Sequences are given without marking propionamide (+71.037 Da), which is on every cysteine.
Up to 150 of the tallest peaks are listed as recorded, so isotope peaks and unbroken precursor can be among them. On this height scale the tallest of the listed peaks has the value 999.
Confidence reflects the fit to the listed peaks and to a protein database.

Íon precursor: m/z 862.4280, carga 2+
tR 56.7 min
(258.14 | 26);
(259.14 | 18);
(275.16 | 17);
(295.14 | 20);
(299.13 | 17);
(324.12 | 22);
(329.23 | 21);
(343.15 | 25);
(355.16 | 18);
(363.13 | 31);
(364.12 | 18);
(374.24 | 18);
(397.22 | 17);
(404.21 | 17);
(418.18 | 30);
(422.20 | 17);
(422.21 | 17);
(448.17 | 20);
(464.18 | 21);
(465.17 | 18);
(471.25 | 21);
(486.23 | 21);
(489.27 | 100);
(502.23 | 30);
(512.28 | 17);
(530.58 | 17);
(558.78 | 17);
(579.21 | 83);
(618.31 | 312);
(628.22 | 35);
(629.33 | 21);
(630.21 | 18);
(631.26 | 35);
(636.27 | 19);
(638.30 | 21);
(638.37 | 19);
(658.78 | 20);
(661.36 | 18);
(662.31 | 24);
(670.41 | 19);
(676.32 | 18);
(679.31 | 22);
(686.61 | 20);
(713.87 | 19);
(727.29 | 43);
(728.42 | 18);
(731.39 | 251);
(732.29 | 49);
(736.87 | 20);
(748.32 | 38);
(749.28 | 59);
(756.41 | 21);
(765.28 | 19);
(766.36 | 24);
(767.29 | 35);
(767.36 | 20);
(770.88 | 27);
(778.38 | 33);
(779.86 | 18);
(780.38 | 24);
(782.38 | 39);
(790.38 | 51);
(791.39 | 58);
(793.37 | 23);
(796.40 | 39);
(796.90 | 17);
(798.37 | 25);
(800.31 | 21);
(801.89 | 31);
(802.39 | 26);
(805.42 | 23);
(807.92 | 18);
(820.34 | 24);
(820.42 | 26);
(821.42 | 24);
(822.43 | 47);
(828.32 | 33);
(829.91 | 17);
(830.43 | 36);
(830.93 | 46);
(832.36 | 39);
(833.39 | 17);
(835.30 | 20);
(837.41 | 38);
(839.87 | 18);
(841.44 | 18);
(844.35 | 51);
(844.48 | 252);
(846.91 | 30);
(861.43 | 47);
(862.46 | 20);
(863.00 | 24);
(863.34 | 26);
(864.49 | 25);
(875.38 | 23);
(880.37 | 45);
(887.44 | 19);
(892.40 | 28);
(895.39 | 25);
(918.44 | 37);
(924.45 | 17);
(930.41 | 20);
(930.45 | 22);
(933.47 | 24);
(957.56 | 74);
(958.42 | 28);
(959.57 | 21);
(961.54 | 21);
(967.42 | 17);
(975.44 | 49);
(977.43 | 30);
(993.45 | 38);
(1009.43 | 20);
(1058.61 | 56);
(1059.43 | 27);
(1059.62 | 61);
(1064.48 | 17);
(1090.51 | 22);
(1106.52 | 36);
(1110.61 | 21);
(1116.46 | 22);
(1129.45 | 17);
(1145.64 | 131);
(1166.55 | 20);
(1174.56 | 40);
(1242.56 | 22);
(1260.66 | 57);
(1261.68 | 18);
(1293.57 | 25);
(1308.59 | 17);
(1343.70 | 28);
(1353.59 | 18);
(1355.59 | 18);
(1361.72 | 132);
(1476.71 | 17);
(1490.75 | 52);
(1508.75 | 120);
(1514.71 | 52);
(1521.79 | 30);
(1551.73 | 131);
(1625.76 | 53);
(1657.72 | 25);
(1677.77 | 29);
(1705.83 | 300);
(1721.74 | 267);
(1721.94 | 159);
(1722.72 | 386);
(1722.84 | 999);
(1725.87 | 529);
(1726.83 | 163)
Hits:
* NTM(+15.99)TDSTILLEDVQK, probability 99%
Calculated monoisotopic mass: 1722.8346 Da
Intensity explained: 28%
Bonds covered: 11 of 14
Source protein: Unconventional myosin-Va (MYO5A, Q9Y4I1)
Protein's organism: Homo sapiens
Observed mass: 1722.841 Da
Order taken from the database: N1-T2, V13-K15
Assigned peaks:
y2-NH3 258.14
b3 363.13
int M(+15.99)TD 364.12
y3 374.24
b4 464.18
y4-H2O 471.25
y4 489.27
b5 579.21
y5 618.31
y6 731.39
b7-H2O 749.28
b7 767.29
y14-H2O²⁺ 796.40
y14-H2O²⁺+i 796.90
prec-CH4SO²⁺ 830.43
prec-CH4SO²⁺+i 830.93
y7 844.48
b8 880.37
y8 957.56
b9-H2O 975.44
b9 993.45
y9 1058.61
y9+i 1059.62
b10 1106.52
y10 1145.64
y11 1260.66
y11+i 1261.68
y12-H2O 1343.70
y12 1361.72
y13-H2O 1490.75
y13 1508.75

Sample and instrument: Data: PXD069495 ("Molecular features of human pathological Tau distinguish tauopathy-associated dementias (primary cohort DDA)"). The sample was obtained from Homo sapiens. The enzyme used for digestion was trypsin. Mass spectrometer: timsTOF Pro.